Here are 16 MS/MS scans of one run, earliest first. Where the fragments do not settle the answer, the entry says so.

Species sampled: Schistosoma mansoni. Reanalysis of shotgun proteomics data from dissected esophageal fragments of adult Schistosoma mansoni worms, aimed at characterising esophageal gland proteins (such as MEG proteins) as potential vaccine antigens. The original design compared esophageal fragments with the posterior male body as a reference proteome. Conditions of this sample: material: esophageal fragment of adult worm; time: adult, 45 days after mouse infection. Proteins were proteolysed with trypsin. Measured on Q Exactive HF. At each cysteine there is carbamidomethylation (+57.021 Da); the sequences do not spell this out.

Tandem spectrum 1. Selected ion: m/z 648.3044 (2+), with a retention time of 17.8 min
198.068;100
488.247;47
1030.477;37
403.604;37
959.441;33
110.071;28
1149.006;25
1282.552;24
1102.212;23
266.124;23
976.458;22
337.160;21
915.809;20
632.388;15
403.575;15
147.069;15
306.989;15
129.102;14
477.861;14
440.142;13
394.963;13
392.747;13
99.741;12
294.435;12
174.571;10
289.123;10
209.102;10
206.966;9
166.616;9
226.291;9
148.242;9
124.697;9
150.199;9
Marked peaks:
- y4, 488.247
- y8, 959.441
- y9 +A, 1030.477
- b3 +AGH, 266.124
- b4 +A, 337.160
- Imm-H, 110.071
Possible sequences:
* AGHAVQEDTPDR - strong
Bond coverage: 3 of 11
Taxon: Schistosoma mansoni

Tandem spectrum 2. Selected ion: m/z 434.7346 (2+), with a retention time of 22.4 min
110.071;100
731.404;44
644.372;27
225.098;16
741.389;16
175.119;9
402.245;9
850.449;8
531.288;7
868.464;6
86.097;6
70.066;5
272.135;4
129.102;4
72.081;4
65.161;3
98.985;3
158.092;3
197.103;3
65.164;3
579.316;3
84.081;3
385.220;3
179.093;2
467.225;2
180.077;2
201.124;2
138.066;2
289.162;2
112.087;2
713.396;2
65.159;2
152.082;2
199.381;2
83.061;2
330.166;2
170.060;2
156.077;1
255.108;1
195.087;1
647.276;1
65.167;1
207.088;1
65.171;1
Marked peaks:
- y1 +R, 175.119
- y2 +N, 289.162
- y3 +L, 402.245
- y4 +E, 531.288
- y5 +L, 644.372
- y6 +S, 731.404
- b2 +HS, 225.098
- b4 +LE, 467.225
- y1-17, 158.092
- y2-17, 272.135
- y3-17, 385.220
- y6-18, 713.396
- b2-18, 207.088
- a2, 197.103
- parent, 868.464
- internal SL, 201.124
- internal SLE, 330.166
- Imm-L/I, 86.097
- Imm-H, 110.071
- Imm-R-17, 112.087
Possible sequences:
* HSLELNR - very strong
Bond coverage: 6 of 6
Taxon: Schistosoma mansoni

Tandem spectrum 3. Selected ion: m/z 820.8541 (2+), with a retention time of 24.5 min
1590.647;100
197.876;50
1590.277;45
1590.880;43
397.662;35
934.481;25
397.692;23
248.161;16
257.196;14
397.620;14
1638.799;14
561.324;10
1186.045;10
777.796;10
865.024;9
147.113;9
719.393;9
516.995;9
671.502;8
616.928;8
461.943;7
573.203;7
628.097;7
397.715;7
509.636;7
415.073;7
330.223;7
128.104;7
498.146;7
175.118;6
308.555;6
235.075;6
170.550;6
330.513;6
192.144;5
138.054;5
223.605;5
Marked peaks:
- y1 +K, 147.113
- y2 +T, 248.161
- y5 +AEI, 561.324
- y7 +SA, 719.393
- y9 +SQ, 934.481
- b2 +M(ox)S, 235.075
Possible sequences:
* M(ox)SDDNQSQSAAEITK - strong
Bond coverage: 6 of 14
Taxon: Schistosoma mansoni

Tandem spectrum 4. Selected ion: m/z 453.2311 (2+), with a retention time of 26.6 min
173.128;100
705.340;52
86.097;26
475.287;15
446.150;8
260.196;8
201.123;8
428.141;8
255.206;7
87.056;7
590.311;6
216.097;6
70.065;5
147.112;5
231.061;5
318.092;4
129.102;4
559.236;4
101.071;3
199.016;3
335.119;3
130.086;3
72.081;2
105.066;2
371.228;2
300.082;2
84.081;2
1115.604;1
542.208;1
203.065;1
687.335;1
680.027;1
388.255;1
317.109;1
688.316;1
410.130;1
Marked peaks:
- y1 +K, 147.112
- y2 +L, 260.196
- y3 +Q, 388.255
- y4 +S, 475.287
- y5 +D, 590.311
- y6 +D, 705.340
- b2 +SI, 201.123
- y1-18, 129.102
- y1-17, 130.086
- y3-17, 371.228
- y6-18, 687.335
- y6-17, 688.316
- a2, 173.128
- internal DS, 203.065
- internal SQ, 216.097
- internal DD, 231.061
- internal DDS-18, 300.082
- internal DDS, 318.092
- internal DDSQ, 446.150
- Imm-K-17, 84.081
- Imm-L/I, 86.097
- Imm-Q, 101.071
Possible sequences:
* SIDDSQLK - very strong
Bond coverage: 6 of 7

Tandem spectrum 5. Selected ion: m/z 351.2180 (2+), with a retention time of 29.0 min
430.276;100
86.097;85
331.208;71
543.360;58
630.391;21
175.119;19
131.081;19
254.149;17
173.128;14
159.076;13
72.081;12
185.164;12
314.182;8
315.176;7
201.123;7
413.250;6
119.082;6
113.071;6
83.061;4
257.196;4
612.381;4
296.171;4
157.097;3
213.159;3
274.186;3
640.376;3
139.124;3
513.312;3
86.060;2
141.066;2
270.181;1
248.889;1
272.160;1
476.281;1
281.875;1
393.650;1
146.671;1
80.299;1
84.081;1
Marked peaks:
- y1 +R, 175.119
- y2 +V, 274.186
- y3 +G, 331.208
- y4 +V, 430.276
- y5 +L, 543.360
- y6 +S, 630.391
- b2 +AS, 159.076
- b3 +L, 272.160
- y3-17, 314.182
- y4-17, 413.250
- y6-18, 612.381
- b2-18, 141.066
- b3-18, 254.149
- a2, 131.081
- internal VG, 157.097
- internal SL-28, 173.128
- internal LV-28, 185.164
- internal SL, 201.123
- internal LV, 213.159
- internal LVG, 270.181
- Imm-V, 72.081
- Imm-L/I, 86.097
Possible sequences:
* ASLVGVR - very strong
Bond coverage: 6 of 6
Taxon: Schistosoma mansoni

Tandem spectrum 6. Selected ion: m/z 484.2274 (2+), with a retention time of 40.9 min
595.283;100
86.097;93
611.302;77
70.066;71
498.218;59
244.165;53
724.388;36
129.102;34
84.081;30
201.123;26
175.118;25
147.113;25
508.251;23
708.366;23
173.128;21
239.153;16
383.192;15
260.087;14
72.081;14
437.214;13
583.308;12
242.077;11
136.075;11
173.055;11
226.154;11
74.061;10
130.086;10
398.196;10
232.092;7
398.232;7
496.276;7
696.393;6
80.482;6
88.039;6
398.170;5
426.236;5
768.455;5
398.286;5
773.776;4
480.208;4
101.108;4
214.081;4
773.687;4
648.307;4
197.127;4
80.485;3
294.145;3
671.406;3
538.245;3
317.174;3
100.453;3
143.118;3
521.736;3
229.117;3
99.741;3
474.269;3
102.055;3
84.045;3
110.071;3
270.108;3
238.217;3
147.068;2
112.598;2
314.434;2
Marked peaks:
- y1 +R, 175.118
- y3 +FD, 437.214
- y4 +A, 508.251
- y5 +S, 595.283
- y6 +L, 708.366
- b2 +DG, 173.055
- b3 +S, 260.087
- b3-18, 242.077
- a1, 88.039
- a3, 232.092
- Imm-L/I, 86.097
Possible sequences:
* DGSLSAFDR - very strong
Bond coverage: 6 of 8
Taxon: Schistosoma mansoni

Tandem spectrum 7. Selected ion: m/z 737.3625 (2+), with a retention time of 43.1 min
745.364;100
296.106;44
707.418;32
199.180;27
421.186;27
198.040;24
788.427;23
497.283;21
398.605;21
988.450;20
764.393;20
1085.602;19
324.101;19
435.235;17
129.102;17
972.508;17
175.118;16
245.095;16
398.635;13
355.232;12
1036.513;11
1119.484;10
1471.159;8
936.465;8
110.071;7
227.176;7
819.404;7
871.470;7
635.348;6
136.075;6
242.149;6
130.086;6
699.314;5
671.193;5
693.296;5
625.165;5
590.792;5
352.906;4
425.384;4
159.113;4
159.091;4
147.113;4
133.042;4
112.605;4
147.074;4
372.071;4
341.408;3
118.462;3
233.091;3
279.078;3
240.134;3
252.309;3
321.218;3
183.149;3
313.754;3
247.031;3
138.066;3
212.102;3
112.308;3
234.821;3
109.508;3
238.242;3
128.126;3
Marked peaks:
- y1 +K, 147.113
- y3 +CN, 421.186
- y6 +PNI, 745.364
- y9 +GAD, 988.450
- y10 +M, 1119.484
- b2 +LI, 227.176
- b3 +Q, 355.232
- y1-18, 129.102
- y1-17, 130.086
- b10-17, 1036.513
- a2, 199.180
- Imm-C(cam), 133.042
Possible sequences:
* LIQMGADPNICNK - very strong
Bond coverage: 6 of 12

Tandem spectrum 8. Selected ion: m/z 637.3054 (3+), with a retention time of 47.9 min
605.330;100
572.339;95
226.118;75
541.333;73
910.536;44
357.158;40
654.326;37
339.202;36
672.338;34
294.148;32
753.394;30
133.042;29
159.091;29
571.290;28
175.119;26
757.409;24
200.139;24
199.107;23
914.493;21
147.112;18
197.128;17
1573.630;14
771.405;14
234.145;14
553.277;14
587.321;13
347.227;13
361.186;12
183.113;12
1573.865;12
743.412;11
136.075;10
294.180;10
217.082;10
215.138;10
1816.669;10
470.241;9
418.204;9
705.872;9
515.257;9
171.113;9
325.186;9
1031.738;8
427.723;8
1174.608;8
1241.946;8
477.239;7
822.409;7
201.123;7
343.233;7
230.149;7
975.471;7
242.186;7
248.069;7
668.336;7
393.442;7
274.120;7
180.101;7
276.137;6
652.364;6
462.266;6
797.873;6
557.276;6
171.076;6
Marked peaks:
- y1 +K, 147.112
- y2 +M(ox), 294.148
- y5 +PTI, 605.330
- b2 +TP, 199.107
- b5 +VCL, 571.290
- b6 +T, 672.338
- b7 +V, 771.405
- y2-64, 230.149
- y2-18, 276.137
- y3-64, 343.233
- y5-64, 541.333
- y5-18, 587.321
- y7-64, 757.409
- b5-18, 553.277
- b6-18, 654.326
- b7-18, 753.394
- a2, 171.113
- a7, 743.412
- internal PVC, 357.158
- internal PVCL, 470.241
- Imm-C(cam), 133.042
Possible sequences:
* TPVCLTVTGCSEPTIM(ox)K - strong
Bond coverage: 7 of 16
Taxon: Schistosoma mansoni

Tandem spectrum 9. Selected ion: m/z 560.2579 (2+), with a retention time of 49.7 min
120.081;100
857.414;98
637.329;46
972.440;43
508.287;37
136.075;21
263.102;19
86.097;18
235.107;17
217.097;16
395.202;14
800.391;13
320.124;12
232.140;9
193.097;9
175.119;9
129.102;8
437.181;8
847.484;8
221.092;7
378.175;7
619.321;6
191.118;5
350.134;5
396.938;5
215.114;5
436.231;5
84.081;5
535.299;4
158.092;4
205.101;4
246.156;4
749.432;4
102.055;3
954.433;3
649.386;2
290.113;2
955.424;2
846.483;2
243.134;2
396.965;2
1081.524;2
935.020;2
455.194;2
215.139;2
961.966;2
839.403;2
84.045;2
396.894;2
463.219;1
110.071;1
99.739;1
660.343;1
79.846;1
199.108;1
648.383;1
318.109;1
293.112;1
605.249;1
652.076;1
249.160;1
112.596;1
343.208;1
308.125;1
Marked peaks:
- y1 +R, 175.119
- y2 +G, 232.140
- y3 +Y, 395.202
- y4 +L, 508.287
- y5 +E, 637.329
- y6 +Y, 800.391
- y7 +G, 857.414
- y8 +D, 972.440
- b2 +FD, 263.102
- b3 +G, 320.124
- y1-17, 158.092
- y2-17, 215.114
- y3-17, 378.175
- y5-18, 619.321
- y7-18, 839.403
- y8-18, 954.433
- a2, 235.107
- internal GY-28, 193.097
- internal EL-28, 215.139
- internal GY, 221.092
- internal EL, 243.134
- internal YE, 293.112
- internal GYE, 350.134
- internal GYEL, 463.219
- Imm-E-18, 84.045
- Imm-L/I, 86.097
- Imm-E, 102.055
- Imm-F, 120.081
- Imm-Y, 136.075
Possible sequences:
* FDGYELYGR - very strong
Bond coverage: 8 of 8

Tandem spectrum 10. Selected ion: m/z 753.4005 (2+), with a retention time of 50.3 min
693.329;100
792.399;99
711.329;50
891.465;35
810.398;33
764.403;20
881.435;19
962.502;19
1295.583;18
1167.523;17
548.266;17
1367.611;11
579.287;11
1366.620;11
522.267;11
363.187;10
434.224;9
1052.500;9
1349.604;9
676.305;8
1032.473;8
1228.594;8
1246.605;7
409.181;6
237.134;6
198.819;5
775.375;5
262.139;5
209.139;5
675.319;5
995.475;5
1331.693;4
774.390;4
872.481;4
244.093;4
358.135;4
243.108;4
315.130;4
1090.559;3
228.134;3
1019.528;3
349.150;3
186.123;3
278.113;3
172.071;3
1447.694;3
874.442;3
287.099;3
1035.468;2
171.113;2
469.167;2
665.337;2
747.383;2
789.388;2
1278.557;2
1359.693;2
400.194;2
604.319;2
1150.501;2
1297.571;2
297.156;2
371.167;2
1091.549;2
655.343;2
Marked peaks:
- b3 +RQD, 400.194
- b5 +FE, 676.305
- b6 +I, 789.388
- b8 +NE, 1032.473
- b10 +LT, 1246.605
- b11 +I, 1359.693
- y11-18, 1331.693
- b10-18, 1228.594
Possible sequences:
* RQDFEINELTIK - strong
Bond coverage: 6 of 11
Probable co-eluting peptide: HVGDLGNVVAGADGNAVYNATDK (3+, m/z 753.03): b2 237.134, y2 262.139, y3 363.187, b4 409.181, y4 434.224, b5 522.267, y5 548.266, b6 579.287, b7 693.329, y6 711.329, b8 792.399, y7 810.398, y8 881.435, b9 891.465, b10 962.502, y9 995.475, b11 1019.528, y10 1052.500, b12 1090.559, y11 1167.523, y13 1295.583, y14 1366.620, b16 1447.694

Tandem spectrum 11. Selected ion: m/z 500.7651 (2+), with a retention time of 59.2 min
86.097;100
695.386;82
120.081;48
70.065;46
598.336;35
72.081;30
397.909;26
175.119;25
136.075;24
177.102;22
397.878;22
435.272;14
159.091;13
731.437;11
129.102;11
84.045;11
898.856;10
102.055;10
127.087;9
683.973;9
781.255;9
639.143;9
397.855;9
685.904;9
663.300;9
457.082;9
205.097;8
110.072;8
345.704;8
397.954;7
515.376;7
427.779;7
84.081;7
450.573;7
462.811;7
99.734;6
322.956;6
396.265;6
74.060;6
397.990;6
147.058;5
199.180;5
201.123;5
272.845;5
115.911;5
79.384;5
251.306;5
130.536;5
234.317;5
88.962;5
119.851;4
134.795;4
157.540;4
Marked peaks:
- y1 +R, 175.119
- y3 +FL, 435.272
- y4 +Y, 598.336
- y5 +P, 695.386
- b2 +GF, 205.097
- a2, 177.102
- Imm-P, 70.065
- Imm-T, 74.060
- Imm-L/I, 86.097
- Imm-F, 120.081
- Imm-Y, 136.075
Possible sequences:
* GFTPYFLR - very strong
Bond coverage: 5 of 7
Taxon: Schistosoma mansoni

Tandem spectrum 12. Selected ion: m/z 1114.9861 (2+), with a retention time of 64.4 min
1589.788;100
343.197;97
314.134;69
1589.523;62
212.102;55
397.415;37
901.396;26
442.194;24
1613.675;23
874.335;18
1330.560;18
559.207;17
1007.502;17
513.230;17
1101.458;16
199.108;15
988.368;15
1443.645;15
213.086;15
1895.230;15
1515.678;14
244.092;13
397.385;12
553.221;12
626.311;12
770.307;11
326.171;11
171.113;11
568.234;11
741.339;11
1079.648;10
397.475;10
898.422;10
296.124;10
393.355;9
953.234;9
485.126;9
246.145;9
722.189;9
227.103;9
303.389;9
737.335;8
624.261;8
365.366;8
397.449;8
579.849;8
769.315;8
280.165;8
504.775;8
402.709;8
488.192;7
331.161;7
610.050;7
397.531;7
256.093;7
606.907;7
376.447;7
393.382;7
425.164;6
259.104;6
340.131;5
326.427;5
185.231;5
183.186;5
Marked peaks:
- y2 +NI, 246.145
- y3 +P, 343.197
- y7, 901.396
- y10 +DQW, 1330.560
- y11 +I, 1443.645
- y3-17, 326.171
- b3-18, 256.093
Possible sequences:
* GSEPTDQAIDQWHFCNPNI - strong
Bond coverage: 5 of 18
Taxon: Schistosoma mansoni

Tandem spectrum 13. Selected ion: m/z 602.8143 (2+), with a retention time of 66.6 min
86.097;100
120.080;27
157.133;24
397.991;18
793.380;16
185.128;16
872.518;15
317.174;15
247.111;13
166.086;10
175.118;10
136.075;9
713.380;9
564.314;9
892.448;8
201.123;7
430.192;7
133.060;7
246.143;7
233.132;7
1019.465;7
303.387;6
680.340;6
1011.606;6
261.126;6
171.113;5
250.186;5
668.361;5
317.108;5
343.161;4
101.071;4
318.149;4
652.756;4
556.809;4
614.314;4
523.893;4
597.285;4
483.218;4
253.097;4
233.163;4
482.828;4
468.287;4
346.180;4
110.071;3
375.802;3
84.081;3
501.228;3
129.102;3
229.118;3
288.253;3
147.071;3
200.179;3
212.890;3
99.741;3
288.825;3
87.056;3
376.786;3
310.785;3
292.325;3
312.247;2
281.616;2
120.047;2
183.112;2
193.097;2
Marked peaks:
- y2 +GG, 133.060
- y3 +I, 246.143
- b2 +AL, 185.128
- b5 +SND, 501.228
- b6 +L, 614.314
- b7 +V, 713.380
- b5-18, 483.218
- b6-17, 597.285
- a2, 157.133
- internal SND, 317.108
- internal M(ox)IG, 318.149
- internal NDL, 343.161
- internal VVM(ox), 346.180
- internal LSND, 430.192
- Imm-L/I, 86.097
- Imm-N, 87.056
Possible sequences:
* ALSNDLVVM(ox)IGG - very strong
Bond coverage: 6 of 11

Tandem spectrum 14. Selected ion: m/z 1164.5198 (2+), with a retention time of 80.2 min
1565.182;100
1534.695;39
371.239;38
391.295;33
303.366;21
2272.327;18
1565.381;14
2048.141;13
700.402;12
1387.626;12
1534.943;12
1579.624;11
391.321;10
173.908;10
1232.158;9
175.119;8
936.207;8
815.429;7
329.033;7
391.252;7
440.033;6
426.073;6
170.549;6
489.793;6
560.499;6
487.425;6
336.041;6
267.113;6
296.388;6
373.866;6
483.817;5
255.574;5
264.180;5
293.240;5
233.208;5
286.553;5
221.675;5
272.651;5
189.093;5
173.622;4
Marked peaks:
- y1 +R, 175.119
- y3 +PV, 371.239
- y6 +LTD, 700.402
- y7 +D, 815.429
- y12, 1387.626
- y13 +F, 1534.695
Possible sequences:
* ASTFNSWFENAEEDLTDPVR - strong
Bond coverage: 6 of 19
Taxon: Schistosoma mansoni

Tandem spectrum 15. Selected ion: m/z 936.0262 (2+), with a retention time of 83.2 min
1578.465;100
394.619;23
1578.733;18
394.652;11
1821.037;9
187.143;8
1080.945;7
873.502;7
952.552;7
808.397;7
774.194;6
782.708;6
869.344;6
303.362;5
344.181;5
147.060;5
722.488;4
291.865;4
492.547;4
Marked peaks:
- y9, 873.502
- b3 +TLE, 344.181
- a2, 187.143
Possible sequences:
* TLELSNNLISGGLDALLK - weak

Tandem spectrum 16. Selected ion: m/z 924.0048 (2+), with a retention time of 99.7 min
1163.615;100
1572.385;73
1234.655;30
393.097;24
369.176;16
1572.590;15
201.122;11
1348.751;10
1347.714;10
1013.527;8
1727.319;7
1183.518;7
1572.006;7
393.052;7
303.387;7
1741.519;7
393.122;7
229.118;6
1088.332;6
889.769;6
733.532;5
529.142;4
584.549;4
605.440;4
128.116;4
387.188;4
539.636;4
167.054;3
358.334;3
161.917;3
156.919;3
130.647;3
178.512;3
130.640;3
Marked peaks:
- y11, 1163.615
- y12 +A, 1234.655
- b2 +DI, 229.118
- b4 +AS, 387.188
- b4-18, 369.176
- a2, 201.122
Possible sequences:
* DIASILAPFFAEGGLVAR - weak